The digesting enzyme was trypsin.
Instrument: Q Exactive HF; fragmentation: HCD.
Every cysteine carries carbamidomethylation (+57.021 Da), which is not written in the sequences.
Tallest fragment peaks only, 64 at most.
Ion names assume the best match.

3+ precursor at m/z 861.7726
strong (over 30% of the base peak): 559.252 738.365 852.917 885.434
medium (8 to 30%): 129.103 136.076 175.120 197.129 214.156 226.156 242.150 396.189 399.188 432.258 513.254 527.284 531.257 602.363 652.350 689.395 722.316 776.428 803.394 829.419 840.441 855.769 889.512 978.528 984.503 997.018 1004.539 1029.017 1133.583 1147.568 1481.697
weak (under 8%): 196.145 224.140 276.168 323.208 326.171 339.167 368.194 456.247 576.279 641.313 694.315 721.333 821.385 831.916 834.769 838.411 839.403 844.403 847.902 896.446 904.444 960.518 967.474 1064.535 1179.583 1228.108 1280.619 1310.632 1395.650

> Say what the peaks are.
175.120 y1
226.156 b2
276.168 y2
323.208 PPK internal
326.171 PLD internal
399.188 PTEA internal
432.258 y4
456.247 b4
527.284 b5
602.363 y6
652.350 b12^2
689.395 y7
776.428 y8
803.394 y15^2
840.441 precursor-CH4SO^3
847.902 b15^2
855.769 precursor-H2O^3
889.512 y9
904.444 b16^2
960.518 b9-H2O
978.528 b9
997.018 y19-CH4SO^2
1004.539 y10
1029.017 y19^2
1064.535 y20^2
1133.583 y11
1179.583 y22^2
1228.108 y23^2
1280.619 y12
1395.650 y13

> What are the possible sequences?
KPTEAPPKEPLDM[Oxidation]EDLSSGLGVTR
Match confidence: 99%
Alternative assignments: none close

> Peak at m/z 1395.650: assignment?
The peak at m/z 1395.650 is y13: the last 13 residues (DMEDLSSGLGVTR), charge 1+.

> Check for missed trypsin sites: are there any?
Cleavage did not occur after K8; the total is 1.

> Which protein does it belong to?
Isoform Short of H-2 class II histocompatibility antigen gamma chain (Cd74, P04441-2), residues 184 to 207.